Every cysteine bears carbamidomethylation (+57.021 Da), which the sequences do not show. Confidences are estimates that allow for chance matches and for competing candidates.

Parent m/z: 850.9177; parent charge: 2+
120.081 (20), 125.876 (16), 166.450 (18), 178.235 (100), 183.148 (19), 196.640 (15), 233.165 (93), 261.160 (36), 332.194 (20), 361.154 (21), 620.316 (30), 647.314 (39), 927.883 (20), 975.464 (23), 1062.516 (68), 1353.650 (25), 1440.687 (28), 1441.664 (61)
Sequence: IFSGSFGGSTLWENAK, probability 0.90
Mods: none
Chemical formula: C78H113N19O24
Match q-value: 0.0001
Protein match: Ribosome biogenesis protein BRX1 homolog (LOC113495473, A0A7E5VP27)
Protein positions: 232-247
Fragment annotation:
  332.194 y(3)
  647.314 y(5)
  1062.516 y(10)
  1353.650 y(13)
  1440.687 y(14)
  261.160 b(2)
  233.165 a(2)
  120.081 F immonium

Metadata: Species listed for the study: Spodoptera frugiperda and Trichoplusia ni. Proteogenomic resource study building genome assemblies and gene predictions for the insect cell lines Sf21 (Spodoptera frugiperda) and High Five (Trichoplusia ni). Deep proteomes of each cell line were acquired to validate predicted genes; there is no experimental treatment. Cell pellets lysed by sonication in RapiGest, reduced/alkylated, TCA precipitated, LysC/trypsin digested, HLB desalted, offline high-pH RP fractionation into 10 pooled fractions; nanoLC-MS/MS DDA HCD on Orbitrap Fusion Lumos. The protease used was trypsin. Charge deconvolution was applied to those fragments whose charge was readable.